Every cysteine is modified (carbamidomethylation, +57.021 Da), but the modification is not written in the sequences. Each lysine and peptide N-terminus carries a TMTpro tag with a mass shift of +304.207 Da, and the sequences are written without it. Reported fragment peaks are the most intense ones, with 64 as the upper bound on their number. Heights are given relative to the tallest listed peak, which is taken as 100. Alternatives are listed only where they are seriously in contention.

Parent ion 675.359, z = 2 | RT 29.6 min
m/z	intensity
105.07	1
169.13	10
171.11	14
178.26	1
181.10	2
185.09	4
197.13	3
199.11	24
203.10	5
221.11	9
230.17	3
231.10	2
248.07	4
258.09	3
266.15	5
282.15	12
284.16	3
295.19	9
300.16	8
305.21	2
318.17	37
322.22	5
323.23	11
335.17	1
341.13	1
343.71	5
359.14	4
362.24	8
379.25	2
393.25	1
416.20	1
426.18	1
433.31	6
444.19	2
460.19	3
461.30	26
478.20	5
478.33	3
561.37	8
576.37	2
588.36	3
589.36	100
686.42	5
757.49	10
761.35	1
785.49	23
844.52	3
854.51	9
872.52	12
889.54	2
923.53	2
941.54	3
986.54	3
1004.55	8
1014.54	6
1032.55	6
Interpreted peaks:
y2	221.11
y3	318.17
y4	478.20
y7	761.35
b1	362.24
b2	461.30
b3	589.36
b4	686.42
b5	785.49
b6	872.52
b7	1032.55
y2-H2O	203.10
y3-H2O	300.16
y4-H2O	460.19
b6-H2O	854.51
b7-H2O	1014.54
a2	433.31
a3	561.37
a5	757.49
a6	844.52
a7	1004.55
internal PV-CO	169.13
internal PT-CO	171.11
internal PT-H2O	181.10
internal PV	197.13
internal PT	199.11
internal SC	248.07
internal CP	258.09
internal PVS-H2O	266.15
internal PVS	284.16
internal CPT-H2O	341.13
internal CPT	359.14
internal PVSC	444.19
tag ion	305.21
Possible sequences:
1. GVQPVSCPTT (prob. 0.99)
PTMs: only the fixed ones
Molecular formula: C51[13C]7H97N13[15N]2O19S
Matched intensity: 82%
Backbone bonds with an ion: 8 of 9
Protein: Laminin subunit alpha-2 (Lama2, Q60675)
Location: 3109-3118
Organism: Mus musculus

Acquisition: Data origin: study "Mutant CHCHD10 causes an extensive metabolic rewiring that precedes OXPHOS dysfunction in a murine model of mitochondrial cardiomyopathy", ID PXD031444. Material from Mus musculus was analysed. enzyme=trypsin. The measurements used Orbitrap Fusion Lumos as the mass spectrometer and HCD for fragmentation.